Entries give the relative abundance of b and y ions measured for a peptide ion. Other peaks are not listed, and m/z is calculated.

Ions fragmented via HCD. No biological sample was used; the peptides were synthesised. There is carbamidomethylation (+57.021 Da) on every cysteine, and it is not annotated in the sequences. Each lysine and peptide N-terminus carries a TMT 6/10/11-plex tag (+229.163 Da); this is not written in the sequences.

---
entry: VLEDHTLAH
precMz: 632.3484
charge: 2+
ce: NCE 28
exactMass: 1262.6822
msms:
- [156.077, 999, "y1+"]
- [227.114, 400, "y2+"]
- [329.239, 60, "b1+"]
- [340.198, 130, "y3+"]
- [412.229, 170, "b5++"]
- [441.246, 100, "y4+"]
- [442.323, 40, "b2+"]
- [462.753, 539, "b6++"]
- [519.295, 280, "b7++"]
- [554.814, 649, "b8++"]
- [571.365, 60, "b3+"]
- [578.305, 150, "y5+"]
- [686.392, 519, "b4+"]
- [693.331, 30, "y6+"]
- [823.451, 180, "b5+"]
- [924.499, 270, "b6+"]
- [935.458, 50, "y8+"]
- [1037.583, 400, "b7+"]
- [1108.620, 759, "b8+"]

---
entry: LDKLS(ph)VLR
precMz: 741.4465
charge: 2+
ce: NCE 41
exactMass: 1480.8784
msms:
- [175.119, 999, "y1+"]
- [288.203, 140, "y2+"]
- [343.254, 170, "b1+"]
- [387.271, 130, "y3+"]
- [458.281, 639, "b2+"]
- [464.815, 90, "b4++"]
- [815.539, 100, "b3+"]
- [928.623, 50, "b4+"]

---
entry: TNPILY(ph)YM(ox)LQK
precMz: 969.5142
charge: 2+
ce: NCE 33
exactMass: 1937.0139
msms:
- [331.218, 380, "b1+"]
- [376.276, 529, "y1+"]
- [445.261, 999, "b2+"]
- [504.334, 320, "y2+"]
- [542.314, 90, "b3+"]
- [617.418, 230, "y3+"]
- [655.398, 450, "b4+"]
- [747.387, 30, "y9++"]
- [764.454, 60, "y4+"]
- [768.482, 340, "b5+"]
- [804.409, 30, "y10++"]
- [927.517, 90, "y5+"]
- [1011.511, 160, "b6+"]
- [1170.547, 90, "y6+"]
- [1174.575, 100, "b7+"]
- [1283.631, 100, "y7+"]
- [1321.610, 40, "b8+"]
- [1434.694, 30, "b9+"]
- [1493.768, 160, "y9+"]
- [1562.753, 30, "b10+"]
- [1607.811, 20, "y10+"]

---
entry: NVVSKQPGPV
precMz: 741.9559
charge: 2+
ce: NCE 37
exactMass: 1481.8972
msms:
- [215.139, 350, "y2+"]
- [272.160, 150, "y3+"]
- [344.213, 380, "b1+"]
- [369.213, 310, "y4+"]
- [443.282, 340, "b2+"]
- [493.824, 290, "b5++"]
- [497.272, 20, "y5+"]
- [542.350, 280, "b3+"]
- [557.853, 999, "b6++"]
- [606.379, 60, "b7++"]
- [629.382, 110, "b4+"]
- [634.890, 450, "b8++"]
- [683.416, 30, "b9++"]
- [854.530, 50, "y6+"]
- [941.562, 170, "y7+"]
- [986.640, 100, "b5+"]
- [1040.630, 110, "y8+"]
- [1114.698, 200, "b6+"]
- [1139.699, 50, "y9+"]

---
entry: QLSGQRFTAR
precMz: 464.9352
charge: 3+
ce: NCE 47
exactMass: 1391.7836
msms:
- [120.081, 220, "Imm-F"]
- [175.119, 649, "y1+"]
- [246.156, 140, "y2+"]
- [347.204, 180, "y3+"]
- [358.229, 999, "b1+"]
- [418.230, 20, "y7++"]
- [450.267, 80, "b6++"]
- [461.746, 20, "y8++"]
- [471.313, 240, "b2+"]
- [494.272, 220, "y4+"]
- [518.288, 30, "y9++"]
- [558.345, 120, "b3+"]
- [574.325, 20, "b8++"]
- [615.366, 60, "b4+"]
- [743.425, 30, "b5+"]
- [1035.569, 10, "y9+"]

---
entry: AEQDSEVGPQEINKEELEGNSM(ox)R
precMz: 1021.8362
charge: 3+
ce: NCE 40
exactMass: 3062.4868
msms:
- [175.119, 310, "y1+"]
- [301.207, 380, "b1+"]
- [430.250, 460, "b2+"]
- [558.308, 210, "b3+"]
- [580.251, 50, "y5+"]
- [673.335, 899, "b4+"]
- [709.293, 10, "y6+"]
- [760.367, 310, "b5+"]
- [889.410, 999, "b6+"]
- [951.420, 10, "y8+"]
- [961.478, 100, "y14++"]
- [988.478, 400, "b7+"]
- [992.523, 30, "b14++"]
- [1045.500, 350, "b8+"]
- [1057.044, 50, "b15++"]
- [1121.566, 40, "b16++"]
- [1142.553, 20, "b9+"]
- [1242.629, 40, "b18++"]
- [1253.600, 20, "y20++"]
- [1270.611, 50, "b10+"]
- [1371.677, 40, "b21++"]
- [1399.654, 80, "b11+"]
- [1512.738, 20, "b12+"]
- [1626.781, 20, "b13+"]

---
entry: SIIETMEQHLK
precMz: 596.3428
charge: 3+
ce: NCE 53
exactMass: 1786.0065
msms:
- [313.713, 30, "y3++"]
- [317.202, 799, "b1+"]
- [376.276, 689, "y1+"]
- [430.286, 999, "b2+"]
- [489.360, 490, "y2+"]
- [543.370, 549, "b3+"]
- [626.419, 60, "y3+"]
- [672.413, 619, "b4+"]
- [754.477, 10, "y4+"]
- [773.461, 210, "b5+"]
- [904.501, 30, "b6+"]
- [1033.544, 20, "b7+"]

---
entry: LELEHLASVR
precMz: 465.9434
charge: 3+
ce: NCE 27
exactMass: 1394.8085
msms:
- [175.119, 70, "y1+"]
- [341.703, 360, "y6++"]
- [343.254, 20, "b1+"]
- [361.219, 110, "y3+"]
- [406.225, 20, "y7++"]
- [426.245, 999, "b5++"]
- [432.257, 699, "y4+"]
- [462.767, 40, "y8++"]
- [472.297, 140, "b2+"]
- [482.787, 170, "b6++"]
- [518.305, 70, "b7++"]
- [545.341, 509, "y5+"]
- [561.821, 20, "b8++"]
- [585.381, 130, "b3+"]
- [682.399, 90, "y6+"]
- [714.424, 460, "b4+"]
- [811.442, 10, "y7+"]
- [851.482, 40, "b5+"]

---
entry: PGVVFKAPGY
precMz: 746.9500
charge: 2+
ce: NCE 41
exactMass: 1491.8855
msms:
- [182.081, 60, "y1+"]
- [239.103, 40, "y2+"]
- [336.155, 220, "y3+"]
- [384.244, 539, "b2+"]
- [407.193, 40, "y4+"]
- [483.313, 999, "b3+"]
- [543.857, 749, "b6++"]
- [579.376, 290, "b7++"]
- [582.381, 799, "b4+"]
- [729.450, 509, "b5+"]
- [764.450, 190, "y5+"]
- [911.519, 300, "y6+"]
- [1010.587, 150, "y7+"]
- [1086.708, 70, "b6+"]
- [1166.677, 40, "y9+"]

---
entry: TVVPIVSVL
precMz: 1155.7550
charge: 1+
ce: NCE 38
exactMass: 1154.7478
msms:
- [231.170, 10, "y2+"]
- [331.218, 440, "b1+"]
- [430.286, 999, "b2+"]
- [529.355, 759, "b3+"]
- [626.407, 60, "b4+"]
- [739.492, 100, "b5+"]
- [838.560, 30, "b6+"]
- [925.592, 20, "b7+"]

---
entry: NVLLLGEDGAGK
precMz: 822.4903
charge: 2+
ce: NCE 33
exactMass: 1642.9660
msms:
- [344.213, 559, "b1+"]
- [376.276, 180, "y1+"]
- [433.297, 280, "y2+"]
- [443.282, 739, "b2+"]
- [504.334, 100, "y3+"]
- [556.366, 999, "b3+"]
- [561.356, 909, "y4+"]
- [669.450, 939, "b4+"]
- [676.383, 240, "y5+"]
- [782.534, 509, "b5+"]
- [805.425, 160, "y6+"]
- [839.555, 100, "b6+"]
- [862.447, 949, "y7+"]
- [968.598, 130, "b7+"]
- [975.531, 609, "y8+"]
- [1083.625, 290, "b8+"]
- [1088.615, 450, "y9+"]
- [1140.646, 50, "b9+"]
- [1201.699, 290, "y10+"]
- [1211.683, 90, "b10+"]
- [1268.705, 40, "b11+"]
- [1300.767, 80, "y11+"]